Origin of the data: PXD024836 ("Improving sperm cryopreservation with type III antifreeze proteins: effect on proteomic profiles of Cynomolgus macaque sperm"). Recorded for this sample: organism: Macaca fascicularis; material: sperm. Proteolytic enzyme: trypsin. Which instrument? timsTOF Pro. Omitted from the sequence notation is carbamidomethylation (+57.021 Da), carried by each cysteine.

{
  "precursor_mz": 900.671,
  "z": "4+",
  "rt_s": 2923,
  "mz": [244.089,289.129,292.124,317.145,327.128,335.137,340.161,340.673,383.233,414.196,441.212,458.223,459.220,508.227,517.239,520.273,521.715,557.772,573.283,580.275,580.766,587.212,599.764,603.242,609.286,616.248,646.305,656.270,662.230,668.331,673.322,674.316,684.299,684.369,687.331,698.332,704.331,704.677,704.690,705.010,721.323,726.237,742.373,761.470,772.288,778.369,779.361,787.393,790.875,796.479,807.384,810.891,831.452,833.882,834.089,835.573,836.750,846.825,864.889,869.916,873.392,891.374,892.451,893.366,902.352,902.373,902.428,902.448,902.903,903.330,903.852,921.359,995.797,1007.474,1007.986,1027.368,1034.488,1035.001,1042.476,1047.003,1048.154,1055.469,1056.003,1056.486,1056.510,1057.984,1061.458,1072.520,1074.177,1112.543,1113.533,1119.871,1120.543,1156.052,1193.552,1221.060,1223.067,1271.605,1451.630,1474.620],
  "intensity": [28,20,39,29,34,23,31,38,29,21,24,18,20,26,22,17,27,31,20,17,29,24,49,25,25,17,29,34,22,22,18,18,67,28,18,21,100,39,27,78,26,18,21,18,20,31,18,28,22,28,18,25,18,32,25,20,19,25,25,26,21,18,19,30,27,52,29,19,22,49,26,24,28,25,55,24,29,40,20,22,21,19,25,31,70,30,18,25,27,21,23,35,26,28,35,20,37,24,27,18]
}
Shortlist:
#1 NETLGGTCLNVGCIPSKALLNNSHYYHMAHGK[Carbamyl]: 35%
Precursor neutral mass: 3598.655 Da
Assigned peaks: 244.089 b2 | 317.145 a3 | 327.128 b3-18 | 458.223 b4 | 656.270 b7-17 | 704.331 y18^3 | 1007.474 y17^2 | 1047.003 y18-18^2 | 1048.154 y28^3 | 1056.003 y18^2 | 1112.543 y19^2 | 1221.060 y21^2